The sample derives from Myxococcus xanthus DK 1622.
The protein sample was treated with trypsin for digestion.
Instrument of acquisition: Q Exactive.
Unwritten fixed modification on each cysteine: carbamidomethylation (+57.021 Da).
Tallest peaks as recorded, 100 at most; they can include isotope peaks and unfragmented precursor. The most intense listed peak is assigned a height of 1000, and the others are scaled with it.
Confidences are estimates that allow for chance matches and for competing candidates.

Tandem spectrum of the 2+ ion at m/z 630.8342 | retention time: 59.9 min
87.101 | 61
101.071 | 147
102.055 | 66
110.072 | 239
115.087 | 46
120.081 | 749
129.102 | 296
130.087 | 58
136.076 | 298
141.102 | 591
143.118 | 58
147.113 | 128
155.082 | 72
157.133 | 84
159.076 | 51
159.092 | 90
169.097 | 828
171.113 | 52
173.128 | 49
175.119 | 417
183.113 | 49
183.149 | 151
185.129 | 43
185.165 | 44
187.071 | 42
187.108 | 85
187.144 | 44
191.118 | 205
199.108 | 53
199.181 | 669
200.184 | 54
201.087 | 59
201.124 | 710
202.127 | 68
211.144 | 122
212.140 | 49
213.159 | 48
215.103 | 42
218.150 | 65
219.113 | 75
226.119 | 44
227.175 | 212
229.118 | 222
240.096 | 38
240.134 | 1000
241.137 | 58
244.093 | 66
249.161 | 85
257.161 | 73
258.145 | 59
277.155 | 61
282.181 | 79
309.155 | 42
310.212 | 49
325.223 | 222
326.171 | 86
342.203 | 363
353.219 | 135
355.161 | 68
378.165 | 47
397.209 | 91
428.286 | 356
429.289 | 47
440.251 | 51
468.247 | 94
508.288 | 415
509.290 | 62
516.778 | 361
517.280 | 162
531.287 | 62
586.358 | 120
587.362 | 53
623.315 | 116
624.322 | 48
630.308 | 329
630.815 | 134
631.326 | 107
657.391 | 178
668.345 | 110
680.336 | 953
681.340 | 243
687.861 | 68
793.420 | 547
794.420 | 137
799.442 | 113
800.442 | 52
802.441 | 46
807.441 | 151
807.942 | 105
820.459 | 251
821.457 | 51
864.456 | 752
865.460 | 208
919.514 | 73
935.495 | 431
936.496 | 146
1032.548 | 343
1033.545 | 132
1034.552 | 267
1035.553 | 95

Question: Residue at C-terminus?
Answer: R, that is, arginine.

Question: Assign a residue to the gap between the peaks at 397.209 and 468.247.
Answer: Difference 71.038, in line with alanine (A) (residue mass 71.037).

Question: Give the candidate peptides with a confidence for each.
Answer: {"DLPAAIGDAYVR": "very strong, 99%"}

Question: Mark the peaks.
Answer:
175.119  y1
508.288  y4
623.315  y5
680.336  y6
793.420  y7
864.456  y8
935.495  y9
1032.548  y10
516.778  y10++
229.118  b2
326.171  b3
397.209  b4
468.247  b5
257.161  y2-NH3
201.124  a2
440.251  a5
240.134  int PAA
244.093  int GDA
282.181  int LPA
353.219  int LPAA
136.076  Y immonium
202.127  a2 M+1
241.137  int PAA M+1
509.290  y4 M+1
517.280  y10++ M+1
624.322  y5 M+1
681.340  y6 M+1
794.420  y7 M+1
865.460  y8 M+1
936.496  y9 M+1
1033.545  y10 M+1

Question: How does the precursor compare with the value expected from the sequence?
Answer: The expected m/z is 630.8328, making the error +2.3 ppm.